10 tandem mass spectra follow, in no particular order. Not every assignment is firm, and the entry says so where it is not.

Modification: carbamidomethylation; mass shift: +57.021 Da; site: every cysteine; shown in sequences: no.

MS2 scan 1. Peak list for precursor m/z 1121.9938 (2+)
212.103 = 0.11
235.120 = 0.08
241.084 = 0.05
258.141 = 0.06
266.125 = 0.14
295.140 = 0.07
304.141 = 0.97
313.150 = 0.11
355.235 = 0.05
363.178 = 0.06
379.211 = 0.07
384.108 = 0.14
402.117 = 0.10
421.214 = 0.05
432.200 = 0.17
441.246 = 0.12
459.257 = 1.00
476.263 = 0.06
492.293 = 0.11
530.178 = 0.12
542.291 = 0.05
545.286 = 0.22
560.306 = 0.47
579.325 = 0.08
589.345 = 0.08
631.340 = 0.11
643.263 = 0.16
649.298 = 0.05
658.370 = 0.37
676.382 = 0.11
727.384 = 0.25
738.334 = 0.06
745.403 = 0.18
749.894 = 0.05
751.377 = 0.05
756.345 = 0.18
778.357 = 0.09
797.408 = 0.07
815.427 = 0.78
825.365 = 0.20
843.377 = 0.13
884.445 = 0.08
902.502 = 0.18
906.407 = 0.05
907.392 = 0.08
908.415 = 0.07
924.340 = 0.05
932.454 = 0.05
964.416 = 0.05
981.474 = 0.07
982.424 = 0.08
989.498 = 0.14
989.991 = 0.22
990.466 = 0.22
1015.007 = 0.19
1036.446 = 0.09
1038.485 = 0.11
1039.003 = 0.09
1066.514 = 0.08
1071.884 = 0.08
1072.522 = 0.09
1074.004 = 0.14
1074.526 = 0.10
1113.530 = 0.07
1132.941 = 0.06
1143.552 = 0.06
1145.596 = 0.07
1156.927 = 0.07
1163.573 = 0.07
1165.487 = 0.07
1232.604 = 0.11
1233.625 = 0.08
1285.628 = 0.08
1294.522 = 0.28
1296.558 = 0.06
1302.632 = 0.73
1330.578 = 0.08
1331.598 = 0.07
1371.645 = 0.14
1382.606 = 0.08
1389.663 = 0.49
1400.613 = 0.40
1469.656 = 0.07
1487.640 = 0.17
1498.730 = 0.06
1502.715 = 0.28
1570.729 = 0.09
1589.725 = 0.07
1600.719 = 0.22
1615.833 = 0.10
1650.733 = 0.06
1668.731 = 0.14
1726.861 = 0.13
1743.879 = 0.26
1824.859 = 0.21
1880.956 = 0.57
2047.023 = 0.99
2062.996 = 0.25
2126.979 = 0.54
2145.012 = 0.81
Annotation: {"y4": 459.257, "y5 +T": 560.306, "y6 +A": 631.340, "y8 +PS": 815.427, "y9 +S[Phospho]": 982.424, "y13": 1400.613, "y14 +S": 1487.640, "y15 +L": 1600.719, "y19++": 1038.485, "b3 +S[Phospho]PH": 402.117, "b4 +Q": 530.178, "b5 +L": 643.263, "b6 +L": 756.345, "b7 +S": 843.377, "y2-NH3": 258.141, "y4-H2O": 441.246, "y5-H2O": 542.291, "y8-H2O": 797.408, "y9-H3PO4": 884.445, "y9-H2O": 964.416, "y13-H3PO4": 1302.632, "y13-H2O": 1382.606, "y14-H3PO4": 1389.663, "y16-H3PO4": 1615.833, "y17-H3PO4": 1743.879, "y17-NH3": 1824.859, "y18-H3PO4": 1880.956, "y19-H3PO4++": 989.498, "b3-H3PO4": 304.141, "b3-H2O": 384.108, "b4-H3PO4": 432.200, "b5-H3PO4": 545.286, "b6-H3PO4": 658.370, "b6-H2O": 738.334, "b7-H3PO4": 745.403, "b7-H2O": 825.365, "b12-H3PO4": 1330.578, "PH internal": 235.120, "HQ internal": 266.125, "PSQ-H2O internal": 295.140, "PSQ internal": 313.150, "QLL internal": 355.235, "PHQ internal": 363.178, "HQL internal": 379.211, "PHQL internal": 476.263, "HQLL internal": 492.293, "PHQLL internal": 589.345, "PHQLLS internal": 676.382, "y19-H3PO4++ 13C": 989.991}
Peptide candidates:
#1 S[Phospho]PHQLLSPSSFS[Phospho]PSATPSQK, confident
Mods: phosphorylation on S1 and phosphorylation on S12; Formula: C91H145N25O37P2; Precursor mass error: +1.0 ppm

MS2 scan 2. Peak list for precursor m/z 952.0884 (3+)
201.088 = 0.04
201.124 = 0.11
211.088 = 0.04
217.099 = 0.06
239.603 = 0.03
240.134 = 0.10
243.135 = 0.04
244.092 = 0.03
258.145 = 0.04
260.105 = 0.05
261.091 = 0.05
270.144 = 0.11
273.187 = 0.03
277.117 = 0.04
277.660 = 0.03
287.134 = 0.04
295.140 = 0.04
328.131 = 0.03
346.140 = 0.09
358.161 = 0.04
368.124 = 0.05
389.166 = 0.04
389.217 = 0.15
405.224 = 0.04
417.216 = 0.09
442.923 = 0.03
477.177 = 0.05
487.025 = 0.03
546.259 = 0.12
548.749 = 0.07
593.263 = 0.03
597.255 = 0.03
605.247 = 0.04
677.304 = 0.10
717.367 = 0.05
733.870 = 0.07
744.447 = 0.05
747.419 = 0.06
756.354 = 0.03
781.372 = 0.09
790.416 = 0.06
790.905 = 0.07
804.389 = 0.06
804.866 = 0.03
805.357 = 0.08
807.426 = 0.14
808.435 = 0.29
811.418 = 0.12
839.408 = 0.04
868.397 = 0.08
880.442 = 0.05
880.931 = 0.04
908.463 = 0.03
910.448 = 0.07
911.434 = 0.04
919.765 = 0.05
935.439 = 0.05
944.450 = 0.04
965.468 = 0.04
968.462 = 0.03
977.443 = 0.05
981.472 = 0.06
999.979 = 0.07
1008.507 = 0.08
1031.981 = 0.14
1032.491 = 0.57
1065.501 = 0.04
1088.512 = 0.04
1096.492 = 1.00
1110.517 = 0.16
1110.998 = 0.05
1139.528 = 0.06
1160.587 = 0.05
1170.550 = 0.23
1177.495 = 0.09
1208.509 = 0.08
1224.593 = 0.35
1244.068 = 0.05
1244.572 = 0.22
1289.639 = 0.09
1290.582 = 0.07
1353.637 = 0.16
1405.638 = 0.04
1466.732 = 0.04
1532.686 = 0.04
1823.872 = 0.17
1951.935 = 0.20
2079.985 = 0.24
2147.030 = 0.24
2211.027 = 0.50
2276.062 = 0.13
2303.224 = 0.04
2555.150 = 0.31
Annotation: {"y6": 781.372, "y7 +S": 868.397, "y9 +PM": 1096.492, "y9++": 548.749, "y10 +K": 1224.593, "y11 +E": 1353.637, "y12 +I": 1466.732, "y12++": 733.870, "y13++ +L": 790.416, "y15 +DE": 1823.872, "y16 +Q": 1951.935, "y17 +Q": 2079.985, "y18 +M": 2211.027, "y19++ +E": 1170.550, "y20++ +F": 1244.068, "b2 +SL": 201.124, "b3 +S[Phospho]": 368.124, "y6-CH4SO": 717.367, "y8-CH4SO": 935.439, "y9-CH4SO": 1032.491, "y10-CH4SO": 1160.587, "y11-CH4SO": 1289.639, "y17-NH3++": 1031.981, "y18-CH4SO": 2147.030, "b3-H3PO4": 270.144, "b4-H3PO4": 417.216, "b5-H3PO4": 546.259, "b6-H3PO4": 677.304, "b7-H3PO4": 805.357, "b10-H3PO4": 1177.495, "b11-H3PO4": 1290.582, "b13-H3PO4": 1532.686, "b19-H3PO4++": 1110.517, "EK-H2O internal": 240.134, "EL internal": 243.135, "QD internal": 244.092, "EK internal": 258.145, "EM internal": 261.091, "FE internal": 277.117, "DEL internal": 358.161}
Peptide candidates:
#1 SLS[Phospho]FEMQQDELIEKPMSPM[Oxidation]QYAR, leaning
#2 S[Phospho]LSFEMQQDELIEKPMSPM[Oxidation]QYAR, doubtful
Positional isomers that this scan does not fully resolve.

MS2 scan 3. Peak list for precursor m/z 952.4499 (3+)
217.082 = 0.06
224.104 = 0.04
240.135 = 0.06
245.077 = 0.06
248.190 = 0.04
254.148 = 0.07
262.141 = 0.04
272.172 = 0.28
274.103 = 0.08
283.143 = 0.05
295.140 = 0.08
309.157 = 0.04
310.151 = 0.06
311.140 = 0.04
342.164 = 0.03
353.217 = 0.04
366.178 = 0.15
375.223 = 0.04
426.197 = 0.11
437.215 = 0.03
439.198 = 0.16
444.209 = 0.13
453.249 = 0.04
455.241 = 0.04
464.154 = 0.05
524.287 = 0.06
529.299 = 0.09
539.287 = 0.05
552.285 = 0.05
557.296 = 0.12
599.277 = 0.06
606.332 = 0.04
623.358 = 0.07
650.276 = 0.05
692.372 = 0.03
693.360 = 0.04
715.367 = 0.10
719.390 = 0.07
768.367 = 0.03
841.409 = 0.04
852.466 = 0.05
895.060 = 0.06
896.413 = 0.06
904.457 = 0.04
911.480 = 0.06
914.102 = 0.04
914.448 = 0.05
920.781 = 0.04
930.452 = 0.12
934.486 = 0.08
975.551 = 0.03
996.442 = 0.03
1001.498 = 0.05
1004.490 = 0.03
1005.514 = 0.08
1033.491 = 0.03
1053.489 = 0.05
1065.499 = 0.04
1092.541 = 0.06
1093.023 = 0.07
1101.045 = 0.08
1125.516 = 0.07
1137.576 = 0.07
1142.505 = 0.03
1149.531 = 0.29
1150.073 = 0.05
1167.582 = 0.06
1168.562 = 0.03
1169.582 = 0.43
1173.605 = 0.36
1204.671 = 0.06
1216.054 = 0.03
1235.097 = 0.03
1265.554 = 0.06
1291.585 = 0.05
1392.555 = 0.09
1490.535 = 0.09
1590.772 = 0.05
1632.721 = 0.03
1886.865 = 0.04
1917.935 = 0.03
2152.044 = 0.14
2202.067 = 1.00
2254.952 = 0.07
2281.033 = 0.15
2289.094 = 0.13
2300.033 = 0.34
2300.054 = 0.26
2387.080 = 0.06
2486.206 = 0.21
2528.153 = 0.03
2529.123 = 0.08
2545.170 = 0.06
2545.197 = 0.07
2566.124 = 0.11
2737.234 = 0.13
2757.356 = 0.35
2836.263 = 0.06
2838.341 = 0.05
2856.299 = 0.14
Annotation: {"y2 +PR": 272.172, "y10": 1265.554, "y14++": 841.409, "y19++": 1125.516, "y20 +H": 2387.080, "y22 +AA": 2529.123, "b6": 606.332, "b7 +S": 693.360, "b15": 1590.772, "y10-H3PO4": 1167.582, "y17-H3PO4": 1917.935, "y19-H3PO4": 2152.044, "y20-H3PO4": 2289.094, "y23-H3PO4": 2545.197, "b23-H3PO4": 2486.206, "b23-H2O": 2566.124}
Peptide candidates:
#1 VINAAHSFYNGTTTLPISDEDRT[Phospho]PR, leaning
#2 VINAAHSFYNGTTTLPIS[Phospho]DEDRTPR, doubtful
Positional isomers that this scan does not fully resolve.

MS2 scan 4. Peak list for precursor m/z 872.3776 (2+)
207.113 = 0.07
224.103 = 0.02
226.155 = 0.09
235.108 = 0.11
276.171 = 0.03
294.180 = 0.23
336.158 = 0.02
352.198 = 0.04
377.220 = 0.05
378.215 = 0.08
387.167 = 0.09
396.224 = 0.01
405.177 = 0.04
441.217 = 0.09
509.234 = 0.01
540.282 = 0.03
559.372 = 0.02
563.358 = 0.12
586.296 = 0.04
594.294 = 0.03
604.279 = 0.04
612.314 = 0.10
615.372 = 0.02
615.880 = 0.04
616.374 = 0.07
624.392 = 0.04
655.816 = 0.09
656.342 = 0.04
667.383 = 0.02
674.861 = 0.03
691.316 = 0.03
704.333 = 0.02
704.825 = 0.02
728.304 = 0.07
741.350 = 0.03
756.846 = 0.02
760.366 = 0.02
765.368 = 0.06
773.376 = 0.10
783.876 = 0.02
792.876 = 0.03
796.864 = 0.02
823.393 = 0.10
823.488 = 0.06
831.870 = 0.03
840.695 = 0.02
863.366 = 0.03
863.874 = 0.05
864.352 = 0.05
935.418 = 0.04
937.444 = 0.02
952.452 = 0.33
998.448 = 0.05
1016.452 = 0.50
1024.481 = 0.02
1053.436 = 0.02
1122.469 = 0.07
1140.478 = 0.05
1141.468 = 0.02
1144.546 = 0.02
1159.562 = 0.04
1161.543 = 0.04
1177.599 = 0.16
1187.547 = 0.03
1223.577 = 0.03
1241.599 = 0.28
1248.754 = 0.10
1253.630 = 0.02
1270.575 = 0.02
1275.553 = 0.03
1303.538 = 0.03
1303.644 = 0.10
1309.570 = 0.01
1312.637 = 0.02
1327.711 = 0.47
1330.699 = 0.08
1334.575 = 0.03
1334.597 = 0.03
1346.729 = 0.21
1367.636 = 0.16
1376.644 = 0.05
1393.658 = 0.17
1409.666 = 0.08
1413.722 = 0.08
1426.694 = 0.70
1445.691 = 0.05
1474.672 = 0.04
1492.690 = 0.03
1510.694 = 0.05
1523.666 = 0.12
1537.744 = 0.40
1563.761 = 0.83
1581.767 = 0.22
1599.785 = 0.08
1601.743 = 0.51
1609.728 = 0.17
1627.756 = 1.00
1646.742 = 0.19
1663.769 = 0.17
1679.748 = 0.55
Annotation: {"y2 +FK": 294.180, "y3 +M[Oxidation]": 441.217, "y4 +Y": 604.279, "y5 +S": 691.316, "y8 +PNN": 1016.452, "y9 +K": 1144.546, "y10 +P": 1241.599, "b2 +YA": 235.108, "b3 +T": 336.158, "b6 +S[Phospho]PK": 728.304, "b9 +PNN": 1053.436, "b10 +S": 1140.478, "b11 +Y": 1303.538, "y2-H2O": 276.171, "y3-CH4SO": 377.220, "y4-CH4SO": 540.282, "y8-CH4SO": 952.452, "y8-H2O": 998.448, "y10-CH4SO": 1177.599, "y10-H2O": 1223.577, "y11-H3PO4++": 655.816, "b4-H3PO4": 405.177, "b10-H2O": 1122.469, "a2": 207.113, "prec-H3PO4++": 823.393, "prec-H2O++": 863.366, "prec-NH3++": 863.874}
Peptide candidates:
#1 YATS[Phospho]PKPNNSYM[Oxidation]FK, confident
Mods: phosphorylation on S4 and oxidation on M12; Formula: C75H111N18O26PS; Precursor mass error: +1.8 ppm

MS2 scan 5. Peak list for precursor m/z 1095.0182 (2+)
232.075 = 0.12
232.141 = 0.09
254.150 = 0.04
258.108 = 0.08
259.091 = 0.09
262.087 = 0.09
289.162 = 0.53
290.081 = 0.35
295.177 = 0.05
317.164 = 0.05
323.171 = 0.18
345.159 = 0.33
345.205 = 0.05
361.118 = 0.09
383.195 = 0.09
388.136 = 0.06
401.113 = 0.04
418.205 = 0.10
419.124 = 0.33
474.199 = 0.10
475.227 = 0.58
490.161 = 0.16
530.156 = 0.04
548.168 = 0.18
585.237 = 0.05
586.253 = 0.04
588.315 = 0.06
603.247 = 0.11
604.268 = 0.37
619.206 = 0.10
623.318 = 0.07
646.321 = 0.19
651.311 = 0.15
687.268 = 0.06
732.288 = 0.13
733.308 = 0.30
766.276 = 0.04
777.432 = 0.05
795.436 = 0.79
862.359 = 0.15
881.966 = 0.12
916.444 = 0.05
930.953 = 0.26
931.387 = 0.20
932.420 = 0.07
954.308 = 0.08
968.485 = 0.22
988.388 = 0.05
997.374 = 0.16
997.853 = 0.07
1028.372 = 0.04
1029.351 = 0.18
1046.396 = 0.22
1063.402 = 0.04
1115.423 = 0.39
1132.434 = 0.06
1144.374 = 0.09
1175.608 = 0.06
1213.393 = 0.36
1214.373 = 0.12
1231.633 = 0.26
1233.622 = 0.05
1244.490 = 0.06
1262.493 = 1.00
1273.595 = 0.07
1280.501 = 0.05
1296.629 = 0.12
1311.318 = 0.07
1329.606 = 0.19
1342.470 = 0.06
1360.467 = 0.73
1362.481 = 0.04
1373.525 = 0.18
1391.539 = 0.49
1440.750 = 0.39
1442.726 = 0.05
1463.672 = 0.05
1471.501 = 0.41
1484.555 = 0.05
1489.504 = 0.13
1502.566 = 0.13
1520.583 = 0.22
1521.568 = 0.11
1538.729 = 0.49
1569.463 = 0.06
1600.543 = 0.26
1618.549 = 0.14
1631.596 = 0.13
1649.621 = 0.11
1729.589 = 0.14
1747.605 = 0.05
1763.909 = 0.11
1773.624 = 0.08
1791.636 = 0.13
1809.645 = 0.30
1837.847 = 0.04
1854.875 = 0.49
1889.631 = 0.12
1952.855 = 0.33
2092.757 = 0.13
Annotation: {"y9": 795.436, "y13": 1273.595, "y16 +PPA": 1538.729, "y20++": 930.953, "b3 +GEA": 258.108, "b8": 651.311, "b11 +PPA": 916.444, "y9-H2O": 777.432, "y13-H3PO4": 1175.608, "y13-H3PO4++": 588.315, "y16-H3PO4": 1440.750, "y20-H3PO4++": 881.966, "b15-H3PO4": 1296.629, "a8": 623.318}
Peptide candidates:
#1 GEAAPGPAPPAPEAT[Phospho]PPPASAAGK, tentative

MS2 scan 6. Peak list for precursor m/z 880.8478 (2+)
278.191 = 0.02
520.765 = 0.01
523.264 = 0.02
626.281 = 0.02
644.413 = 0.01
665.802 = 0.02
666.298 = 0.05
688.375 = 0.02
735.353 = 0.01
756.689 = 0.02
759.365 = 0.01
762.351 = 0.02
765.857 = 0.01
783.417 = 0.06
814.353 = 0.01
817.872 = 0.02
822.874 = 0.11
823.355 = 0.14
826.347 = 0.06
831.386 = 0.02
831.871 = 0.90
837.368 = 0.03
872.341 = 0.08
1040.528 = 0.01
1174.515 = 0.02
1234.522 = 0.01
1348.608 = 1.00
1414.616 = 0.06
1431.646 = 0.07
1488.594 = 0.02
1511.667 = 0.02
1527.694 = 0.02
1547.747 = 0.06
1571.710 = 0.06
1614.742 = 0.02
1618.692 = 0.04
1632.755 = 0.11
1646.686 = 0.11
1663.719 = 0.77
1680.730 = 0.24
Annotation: {"y7": 826.347, "y11++": 626.281, "y12 +P": 1348.608, "y11-NH3": 1234.522, "y12-H2O++": 665.802, "y12-NH3++": 666.298, "y13-H3PO4": 1431.646, "b8-H3PO4": 837.368, "b14-H3PO4": 1488.594, "prec-H3PO4++": 831.871, "prec-NH3++": 872.341, "PPRGD internal": 523.264}
Peptide candidates:
#1 CAT[Phospho]PPRGDFCGGTER, fairly confident
Mods: phosphorylation on T3; Formula: C67H106N23O27PS2; Precursor mass error: +0.2 ppm

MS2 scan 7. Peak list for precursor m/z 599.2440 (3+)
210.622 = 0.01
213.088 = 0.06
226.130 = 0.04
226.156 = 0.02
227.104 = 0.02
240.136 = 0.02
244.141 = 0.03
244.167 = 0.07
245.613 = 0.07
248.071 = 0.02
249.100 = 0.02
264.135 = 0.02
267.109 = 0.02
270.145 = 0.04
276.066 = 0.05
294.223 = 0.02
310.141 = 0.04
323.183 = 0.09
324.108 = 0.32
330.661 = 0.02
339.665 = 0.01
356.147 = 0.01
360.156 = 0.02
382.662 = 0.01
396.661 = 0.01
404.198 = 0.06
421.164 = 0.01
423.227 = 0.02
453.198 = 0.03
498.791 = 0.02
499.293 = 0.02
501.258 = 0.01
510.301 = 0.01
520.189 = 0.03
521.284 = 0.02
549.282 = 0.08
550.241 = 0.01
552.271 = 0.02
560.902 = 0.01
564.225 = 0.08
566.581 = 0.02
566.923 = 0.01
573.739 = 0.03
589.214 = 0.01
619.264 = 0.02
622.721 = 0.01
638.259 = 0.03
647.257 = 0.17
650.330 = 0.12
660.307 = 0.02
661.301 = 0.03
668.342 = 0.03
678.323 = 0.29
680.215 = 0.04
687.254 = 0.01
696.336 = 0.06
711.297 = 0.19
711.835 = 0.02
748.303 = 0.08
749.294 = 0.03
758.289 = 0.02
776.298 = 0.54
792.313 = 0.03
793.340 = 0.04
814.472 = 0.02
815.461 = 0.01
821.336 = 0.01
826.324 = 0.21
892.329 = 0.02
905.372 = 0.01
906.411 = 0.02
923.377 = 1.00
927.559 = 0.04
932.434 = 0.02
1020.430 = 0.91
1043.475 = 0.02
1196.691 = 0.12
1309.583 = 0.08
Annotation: {"y2 +PK": 244.167, "y3 +C": 404.198, "y4 +C": 564.225, "y5 +F": 711.297, "y6 +D": 826.324, "y7 +P": 923.377, "y8 +P": 1020.430, "b2 +RS[Phospho]": 324.108, "b3 +P": 421.164, "b5 +PE": 647.257, "b6 +E": 776.298, "y2-H2O": 226.156, "y7-H2O": 905.372, "b2-H3PO4": 226.130, "b3-H3PO4": 323.183, "b4-H3PO4++": 210.622, "b5-H3PO4": 549.282, "b6-H3PO4": 678.323, "b6-H2O": 758.289, "b6-H3PO4++": 339.665, "a5": 619.264, "a6": 748.303, "prec-H3PO4+++": 566.581, "PD internal": 213.088, "PE internal": 227.104, "PPD internal": 310.141, "PEE internal": 356.147, "PDF internal": 360.156, "PPEE internal": 453.198, "PDFC internal": 520.189, "PDFCC internal": 680.215}
Peptide candidates:
#1 RS[Phospho]PPEEPPDFCCPK, confident
Mods: phosphorylation on S2; Formula: C73H111N20O27PS2; Precursor mass error: -0.3 ppm

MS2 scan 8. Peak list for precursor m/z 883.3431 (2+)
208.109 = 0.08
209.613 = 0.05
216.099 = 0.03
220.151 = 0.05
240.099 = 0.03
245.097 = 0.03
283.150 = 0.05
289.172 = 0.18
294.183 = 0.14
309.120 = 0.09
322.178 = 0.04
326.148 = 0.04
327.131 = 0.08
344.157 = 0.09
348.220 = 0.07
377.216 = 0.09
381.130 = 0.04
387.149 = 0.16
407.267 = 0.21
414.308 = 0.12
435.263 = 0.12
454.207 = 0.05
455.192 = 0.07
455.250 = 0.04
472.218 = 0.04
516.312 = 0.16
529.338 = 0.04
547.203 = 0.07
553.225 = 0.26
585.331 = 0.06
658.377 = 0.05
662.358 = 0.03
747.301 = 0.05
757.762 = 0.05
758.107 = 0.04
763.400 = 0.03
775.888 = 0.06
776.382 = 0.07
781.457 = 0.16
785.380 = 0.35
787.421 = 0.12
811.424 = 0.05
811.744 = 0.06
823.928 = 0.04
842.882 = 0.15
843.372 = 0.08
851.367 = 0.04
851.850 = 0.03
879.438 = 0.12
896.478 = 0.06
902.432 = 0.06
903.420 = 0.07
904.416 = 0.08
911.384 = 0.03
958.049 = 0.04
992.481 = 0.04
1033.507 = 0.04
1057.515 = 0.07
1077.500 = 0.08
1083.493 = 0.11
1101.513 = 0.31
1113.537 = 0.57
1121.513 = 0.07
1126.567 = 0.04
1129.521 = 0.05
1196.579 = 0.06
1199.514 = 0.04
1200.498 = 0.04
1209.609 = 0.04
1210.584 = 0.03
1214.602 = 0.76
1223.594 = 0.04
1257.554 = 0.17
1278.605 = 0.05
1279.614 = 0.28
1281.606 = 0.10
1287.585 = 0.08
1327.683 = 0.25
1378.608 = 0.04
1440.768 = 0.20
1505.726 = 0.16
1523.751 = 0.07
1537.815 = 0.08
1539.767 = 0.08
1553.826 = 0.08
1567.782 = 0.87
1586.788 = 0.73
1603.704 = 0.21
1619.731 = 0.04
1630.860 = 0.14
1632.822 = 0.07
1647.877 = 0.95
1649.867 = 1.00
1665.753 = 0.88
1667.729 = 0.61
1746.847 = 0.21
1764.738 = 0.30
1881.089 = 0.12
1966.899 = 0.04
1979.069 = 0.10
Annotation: {"y8": 911.384, "y10 +PI": 1121.513, "b3 +GRS[Phospho]": 381.130, "y10-CH4SO": 1057.515, "y12-H3PO4": 1287.585, "b3-H3PO4": 283.150, "b5-H3PO4": 547.203, "b14-H3PO4++": 747.301}
Peptide candidates:
#1 GRS[Phospho]PS[Phospho]PIGVGSEM[Oxidation]CR, fairly confident
Mods: phosphorylation on S3, phosphorylation on S5 and oxidation on M13; Formula: C63H110N22O29P2S2; Precursor mass error: -0.5 ppm

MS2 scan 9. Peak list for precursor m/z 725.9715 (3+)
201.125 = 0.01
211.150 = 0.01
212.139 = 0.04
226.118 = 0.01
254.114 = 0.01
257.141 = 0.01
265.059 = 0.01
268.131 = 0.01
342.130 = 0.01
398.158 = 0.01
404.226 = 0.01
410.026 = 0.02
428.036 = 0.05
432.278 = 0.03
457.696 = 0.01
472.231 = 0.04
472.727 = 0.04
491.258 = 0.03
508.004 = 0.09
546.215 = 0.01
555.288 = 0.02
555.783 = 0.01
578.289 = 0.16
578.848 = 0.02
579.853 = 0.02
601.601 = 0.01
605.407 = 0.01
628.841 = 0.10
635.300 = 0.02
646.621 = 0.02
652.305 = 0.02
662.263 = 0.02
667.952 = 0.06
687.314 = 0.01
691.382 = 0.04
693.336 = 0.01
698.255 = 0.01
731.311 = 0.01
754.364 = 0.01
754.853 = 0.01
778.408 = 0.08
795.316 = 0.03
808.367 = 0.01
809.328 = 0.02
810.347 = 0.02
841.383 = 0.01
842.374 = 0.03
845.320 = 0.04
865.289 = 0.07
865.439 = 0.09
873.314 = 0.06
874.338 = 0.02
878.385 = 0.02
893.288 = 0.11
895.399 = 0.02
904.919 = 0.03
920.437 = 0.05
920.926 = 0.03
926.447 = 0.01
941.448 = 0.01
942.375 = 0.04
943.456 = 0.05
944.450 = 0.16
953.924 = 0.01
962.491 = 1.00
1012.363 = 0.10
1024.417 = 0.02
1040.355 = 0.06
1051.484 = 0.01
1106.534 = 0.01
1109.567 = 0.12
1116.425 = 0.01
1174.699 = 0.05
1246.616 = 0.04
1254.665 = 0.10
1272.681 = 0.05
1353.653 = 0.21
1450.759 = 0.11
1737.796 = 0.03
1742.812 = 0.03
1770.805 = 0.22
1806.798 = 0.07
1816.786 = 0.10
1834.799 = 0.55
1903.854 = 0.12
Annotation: {"y3 +QTR": 404.226, "y4 +S": 491.258, "y5 +S": 578.289, "y6 +I": 691.382, "y7 +S": 778.408, "y8 +S": 865.439, "y9 +P": 962.491, "y10 +F": 1109.567, "y10++": 555.288, "y11 +H": 1246.616, "y13++ +NM[Oxidation]": 754.364, "y15 +TE": 1737.796, "y14-NH3++": 810.347, "y16-H2O": 1806.798, "y17-H2O": 1903.854, "b3-H3PO4": 254.114, "b10-H3PO4": 1116.425, "b17-NH3++": 942.375, "NM[Oxidation]HF internal": 546.215}
Peptide candidates:
#1 SS[Phospho]PSTENM[Oxidation]HFPSSISSQTR, tentative
#2 S[Phospho]SPSTENM[Oxidation]HFPSSISSQTR, doubtful
#3 SSPS[Phospho]TENM[Oxidation]HFPSSISSQTR, doubtful
#4 SSPST[Phospho]ENM[Oxidation]HFPSSISSQTR, doubtful
Positional isomers that this scan does not fully resolve.

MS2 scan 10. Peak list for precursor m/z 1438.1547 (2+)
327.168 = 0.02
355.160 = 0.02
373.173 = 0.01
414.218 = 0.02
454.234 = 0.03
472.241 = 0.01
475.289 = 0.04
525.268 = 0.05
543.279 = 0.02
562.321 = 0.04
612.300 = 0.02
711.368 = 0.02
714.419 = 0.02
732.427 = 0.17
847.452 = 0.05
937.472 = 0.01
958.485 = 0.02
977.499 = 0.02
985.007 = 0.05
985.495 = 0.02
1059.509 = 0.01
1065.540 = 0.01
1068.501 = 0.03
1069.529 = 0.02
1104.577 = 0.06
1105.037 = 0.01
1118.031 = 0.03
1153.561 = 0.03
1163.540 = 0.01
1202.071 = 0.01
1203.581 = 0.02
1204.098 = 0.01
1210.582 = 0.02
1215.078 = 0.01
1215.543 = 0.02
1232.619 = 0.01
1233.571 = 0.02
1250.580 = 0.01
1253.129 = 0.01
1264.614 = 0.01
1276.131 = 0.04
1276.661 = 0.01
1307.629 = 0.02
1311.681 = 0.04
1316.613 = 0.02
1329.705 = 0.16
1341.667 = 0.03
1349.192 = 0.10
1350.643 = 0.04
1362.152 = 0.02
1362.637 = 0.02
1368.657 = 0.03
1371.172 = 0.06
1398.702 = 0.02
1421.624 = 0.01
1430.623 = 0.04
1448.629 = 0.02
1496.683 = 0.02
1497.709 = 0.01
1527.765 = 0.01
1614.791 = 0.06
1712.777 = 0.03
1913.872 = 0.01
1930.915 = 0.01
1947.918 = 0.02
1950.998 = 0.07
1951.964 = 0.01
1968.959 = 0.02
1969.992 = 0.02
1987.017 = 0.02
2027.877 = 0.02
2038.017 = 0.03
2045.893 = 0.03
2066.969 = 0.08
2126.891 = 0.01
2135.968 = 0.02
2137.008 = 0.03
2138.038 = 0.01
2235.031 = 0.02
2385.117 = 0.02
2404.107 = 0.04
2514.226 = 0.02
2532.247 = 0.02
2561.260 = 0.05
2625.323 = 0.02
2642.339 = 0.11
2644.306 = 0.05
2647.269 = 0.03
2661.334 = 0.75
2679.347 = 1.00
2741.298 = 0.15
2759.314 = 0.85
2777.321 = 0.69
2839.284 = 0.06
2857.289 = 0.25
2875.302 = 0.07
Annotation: {"y4": 475.289, "y5 +S": 562.321, "y7 +GL": 732.427, "y8 +D": 847.452, "y12": 1329.705, "y15 +SES[Phospho]": 1712.777, "y18 +PEK": 2066.969, "b4": 373.173, "b5 +V": 472.241, "b6 +A": 543.279, "b11": 1163.540, "b12 +S": 1250.580, "y7-H2O": 714.419, "y9-H2O": 958.485, "y14-H3PO4": 1527.765, "y15-H3PO4": 1614.791, "y18-H3PO4++": 985.007, "y19-H3PO4++": 1068.501, "y20-H3PO4++": 1118.031, "y21-H3PO4++": 1153.561, "y24-H3PO4": 2561.260, "b4-H2O": 355.160, "b5-H2O": 454.234, "b6-H2O": 525.268, "b8-H3PO4": 711.368, "b10-H3PO4": 937.472, "b14-H3PO4": 1448.629, "prec": 2875.302}
Peptide candidates:
#1 ESGVVAVS[Phospho]PEKSES[Phospho]PQKEDGLSSQLK, confident
Mods: phosphorylation on S8 and phosphorylation on S14; Formula: C114H193N31O51P2; Precursor mass error: +0.4 ppm

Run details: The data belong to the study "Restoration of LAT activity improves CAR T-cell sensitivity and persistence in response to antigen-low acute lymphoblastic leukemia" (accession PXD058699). Source organism: Homo sapiens. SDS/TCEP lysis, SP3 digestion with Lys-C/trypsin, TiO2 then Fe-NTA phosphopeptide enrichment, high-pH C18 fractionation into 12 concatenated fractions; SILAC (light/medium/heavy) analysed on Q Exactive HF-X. Protein cleavage by trypsin. The peptides were measured on Q Exactive HF-X. Processing: isotope clusters collapsed and converted to charge 1; other peaks left as measured.